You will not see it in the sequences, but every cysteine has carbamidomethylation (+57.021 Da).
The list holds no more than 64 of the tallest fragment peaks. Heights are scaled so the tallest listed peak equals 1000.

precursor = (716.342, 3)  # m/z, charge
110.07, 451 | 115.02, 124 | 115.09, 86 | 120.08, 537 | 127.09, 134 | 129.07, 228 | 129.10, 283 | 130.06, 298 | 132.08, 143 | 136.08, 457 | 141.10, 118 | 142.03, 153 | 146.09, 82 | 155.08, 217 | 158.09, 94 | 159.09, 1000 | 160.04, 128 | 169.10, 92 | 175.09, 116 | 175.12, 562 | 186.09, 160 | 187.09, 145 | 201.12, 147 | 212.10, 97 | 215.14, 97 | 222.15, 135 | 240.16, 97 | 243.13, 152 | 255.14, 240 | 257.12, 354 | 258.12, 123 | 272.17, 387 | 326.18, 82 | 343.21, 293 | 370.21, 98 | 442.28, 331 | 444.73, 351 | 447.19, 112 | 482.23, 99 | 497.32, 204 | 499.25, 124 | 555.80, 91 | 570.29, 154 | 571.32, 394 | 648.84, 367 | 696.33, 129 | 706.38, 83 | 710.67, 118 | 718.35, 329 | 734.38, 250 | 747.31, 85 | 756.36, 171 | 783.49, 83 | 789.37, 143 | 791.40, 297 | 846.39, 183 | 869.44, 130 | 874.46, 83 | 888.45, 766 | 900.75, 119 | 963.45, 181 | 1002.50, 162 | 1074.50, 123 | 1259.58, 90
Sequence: AGQLEAWLEM(+15.99)NPGYEVAPR (prob. 99%)
Matched intensity: 64%
Protein match: SWI/SNF-related matrix-associated actin-dependent regulator of chromatin subfamily A member 4 (SMARCA4, P51532)
Location: 636-654
Order not fixed by the main ion series: A1-G2, E9-M10
What each peak is: 175.12 -> y1, 272.17 -> y2, 343.21 -> y3, 442.28 -> y4, 571.32 -> y5, 734.38 -> y6, 791.40 -> y7, 888.45 -> y8, 444.73 -> y8²⁺, 1002.50 -> y9, 696.33 -> y12²⁺, 789.37 -> y13²⁺, 129.07 -> b2, 257.12 -> b3, 370.21 -> b4, 499.25 -> b5, 570.29 -> b6, 756.36 -> b7, 869.44 -> b8, 1259.58 -> b11, 158.09 -> y1-NH3, 255.14 -> y2-NH3, 326.18 -> y3-NH3, 710.67 -> parent-NH3³⁺, 127.09 -> int(PG-CO), 141.10 -> int(AP-CO), 155.08 -> int(PG), 169.10 -> int(AP), 186.09 -> int(GQ), 212.10 -> int(NP), 215.14 -> int(LE-CO), 243.13 -> int(LE), 258.12 -> int(AW), 447.19 -> int(PGYE), 136.08 -> immonium Y, 159.09 -> immonium W

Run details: The biological material was derived from Homo sapiens. Recorded for this sample: strain: Expi293F; material: purified recombinant PBAF complex bound to acetylated nucleosome; treatment: DSS cross-linking with ADP-BeF3. Peptides were generated by digestion with trypsin. Instrument = Q Exactive; fragmentation = HCD.